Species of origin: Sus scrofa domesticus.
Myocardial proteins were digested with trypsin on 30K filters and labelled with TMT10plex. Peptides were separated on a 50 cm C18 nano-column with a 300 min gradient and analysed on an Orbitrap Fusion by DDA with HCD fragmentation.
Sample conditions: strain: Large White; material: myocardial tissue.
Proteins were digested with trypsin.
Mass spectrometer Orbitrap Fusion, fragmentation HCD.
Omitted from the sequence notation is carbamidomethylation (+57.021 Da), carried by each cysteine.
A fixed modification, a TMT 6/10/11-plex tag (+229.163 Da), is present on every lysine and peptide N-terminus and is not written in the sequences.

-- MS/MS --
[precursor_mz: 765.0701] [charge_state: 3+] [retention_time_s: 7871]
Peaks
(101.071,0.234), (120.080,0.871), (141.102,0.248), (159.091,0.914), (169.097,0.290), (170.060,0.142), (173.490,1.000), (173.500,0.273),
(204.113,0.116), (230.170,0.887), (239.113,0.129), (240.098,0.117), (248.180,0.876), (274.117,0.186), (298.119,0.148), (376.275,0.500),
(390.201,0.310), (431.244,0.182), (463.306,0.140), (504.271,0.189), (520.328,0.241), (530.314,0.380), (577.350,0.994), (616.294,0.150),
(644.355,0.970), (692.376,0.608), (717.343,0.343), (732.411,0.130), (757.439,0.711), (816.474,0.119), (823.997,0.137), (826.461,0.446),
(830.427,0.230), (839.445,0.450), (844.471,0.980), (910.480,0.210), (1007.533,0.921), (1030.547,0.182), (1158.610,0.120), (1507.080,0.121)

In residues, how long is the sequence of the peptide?
It has 17 residues.

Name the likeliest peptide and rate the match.
NSVNLSWQQPAFDGGSK
Match probability: 99%

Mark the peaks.
y1: 376.275
y2: 463.306
y3: 520.328
y4: 577.350
y5: 692.376
y6: 839.445
y7: 910.480
y8: 1007.533
y8(2+): 504.271
b2: 431.244
b3: 530.314
b4: 644.355
b5: 757.439
b6: 844.471
b7: 1030.547
b8: 1158.610
b6-H2O: 826.461
a6: 816.474
int. PA-CO: 141.102
int. PA: 169.097
int. SW: 274.117
immonium Q: 101.071
immonium F: 120.080
immonium W: 159.091
intact tag: 230.170

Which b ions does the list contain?
b2, b3, b4, b5, b6, b7 and b8.